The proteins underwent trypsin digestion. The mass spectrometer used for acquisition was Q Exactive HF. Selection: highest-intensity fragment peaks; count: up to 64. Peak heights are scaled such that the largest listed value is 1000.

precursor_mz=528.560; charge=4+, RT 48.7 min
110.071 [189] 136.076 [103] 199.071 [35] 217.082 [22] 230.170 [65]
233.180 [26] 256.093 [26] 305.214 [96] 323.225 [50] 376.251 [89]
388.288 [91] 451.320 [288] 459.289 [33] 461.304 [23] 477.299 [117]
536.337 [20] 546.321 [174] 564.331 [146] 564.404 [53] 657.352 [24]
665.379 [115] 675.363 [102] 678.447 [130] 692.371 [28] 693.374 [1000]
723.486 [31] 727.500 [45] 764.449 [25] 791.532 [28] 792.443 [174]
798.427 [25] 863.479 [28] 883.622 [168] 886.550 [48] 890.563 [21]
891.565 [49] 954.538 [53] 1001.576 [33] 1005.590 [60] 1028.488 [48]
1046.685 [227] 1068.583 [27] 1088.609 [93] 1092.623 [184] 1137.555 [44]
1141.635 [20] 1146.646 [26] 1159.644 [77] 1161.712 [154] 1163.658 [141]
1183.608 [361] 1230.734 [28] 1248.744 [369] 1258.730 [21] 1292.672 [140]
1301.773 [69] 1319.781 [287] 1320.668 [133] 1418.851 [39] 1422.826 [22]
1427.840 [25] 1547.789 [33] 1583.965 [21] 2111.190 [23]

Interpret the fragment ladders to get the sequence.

Given a precursor m/z of 528.560 and a charge of 4+, the neutral mass equals 2110.211 Da.

The y ladder begins at 19.018 (water plus a proton) and is read from the C-terminus:
y1 451.320: +432.302 = K(+304.21)
y2 883.622: +432.302 = K(+304.21)
y3 1046.685: +163.063 = Y
y4 1161.712: +115.027 = D
y5 1248.744: +87.032 = S
y6 1319.781: +71.037 = A
y7 1418.851: +99.070 = V
From the final y ion to the whole peptide (MH+): 692.37 = an unread stretch

b ladder (N-terminus first), start = proton (1.007):
b1 376.251: +375.244 = A with the terminal +304.21
b2 477.299: +101.048 = T
b3 564.331: +87.032 = S
b4 693.374: +129.043 = E
b5 792.443: +99.069 = V
b6 863.479: +71.036 = A

Peptide matched to the spectrum: (tmtpro)-ATSEVASDYK(tmtpro)K(tmtpro), computed mass 2110.209 Da.

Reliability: firm, 99%
Annotated peaks:
693.37 b4
1248.74 y5
451.32 y1
1319.78 y6
1046.69 y3
546.32 b3-H2O
792.44 b5
883.62 y2
1161.71 y4
564.33 b3
477.30 b2
665.38 a4
136.08 immonium Y
675.36 b4-H2O
305.21 whole tag
376.25 b1
1301.77 y6-H2O
1418.85 y7
199.07 int SE-H2O
459.29 b2-H2O
863.48 b6
1230.73 y5-H2O
764.45 a5
798.43 int SDYK(tmtpro)
217.08 int SE
536.34 a3